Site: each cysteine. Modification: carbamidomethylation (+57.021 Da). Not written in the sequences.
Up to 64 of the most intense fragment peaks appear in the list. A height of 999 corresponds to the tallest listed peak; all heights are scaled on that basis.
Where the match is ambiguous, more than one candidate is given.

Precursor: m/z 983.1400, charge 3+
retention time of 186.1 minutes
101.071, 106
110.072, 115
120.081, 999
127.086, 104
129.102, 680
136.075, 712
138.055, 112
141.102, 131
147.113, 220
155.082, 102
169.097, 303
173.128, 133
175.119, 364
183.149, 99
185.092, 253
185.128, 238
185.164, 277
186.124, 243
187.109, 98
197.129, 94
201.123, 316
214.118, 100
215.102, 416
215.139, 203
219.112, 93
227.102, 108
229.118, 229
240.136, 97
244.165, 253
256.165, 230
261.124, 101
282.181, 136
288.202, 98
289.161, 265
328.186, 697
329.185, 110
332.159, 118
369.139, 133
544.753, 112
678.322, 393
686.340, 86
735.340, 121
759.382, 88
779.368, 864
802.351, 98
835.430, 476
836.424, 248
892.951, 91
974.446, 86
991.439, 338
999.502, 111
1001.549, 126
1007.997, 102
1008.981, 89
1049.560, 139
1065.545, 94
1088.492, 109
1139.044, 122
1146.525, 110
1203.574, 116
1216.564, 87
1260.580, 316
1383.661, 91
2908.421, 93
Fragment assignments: immonium F = 120.08, internal GP-CO = 127.09, immonium Y = 136.08, internal GP = 155.08, y1 = 175.12, internal IA = 185.13, a2 = 187.11, internal DL-CO = 201.12, b2 = 215.10, internal DL = 229.12, internal PY = 261.12, y3 = 289.16, b3 = 328.19, y10²⁺ = 544.75, y6 = 678.32, y7 = 779.37, y16²⁺ = 836.42, y17²⁺ = 892.95, y9 = 991.44, y19-NH3²⁺ = 999.50, y19²⁺ = 1008.00, y10 = 1088.49, y21²⁺ = 1139.04, y22²⁺ = 1203.57, y12 = 1216.56
Peptide candidates:
#1 VDLVDEN[+0.9840]FTELRGEIAGPPDTPYEGGR 0.90
#2 VDLVDENFTELRGEIAGPPDTPYEGGR via the M+1 peak 0.10
The extra dalton could be deamidation or an isotope peak.
Monoisotopic mass: 2946.3883 Da | Share of listed intensity explained: 53% | Taxon: Homo sapiens | Precursor neutral mass: 2946.398 Da | Order taken from the database: V1-D2, V4-D5, N7-F8, T9-E10, R12-I15, A16-G17, P19-D20, P22-E24

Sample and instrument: Biological source: Homo sapiens. Conditions of this sample: strain: HUVEC (primary human umbilical vein endothelial cells); material: endothelial cells; treatment: interleukin 1-beta; extract: cytoplasmic fraction; method: Q Exactive, data-dependent acquisition, label-free. Protease for the digest: trypsin. Which fragmentation method? HCD.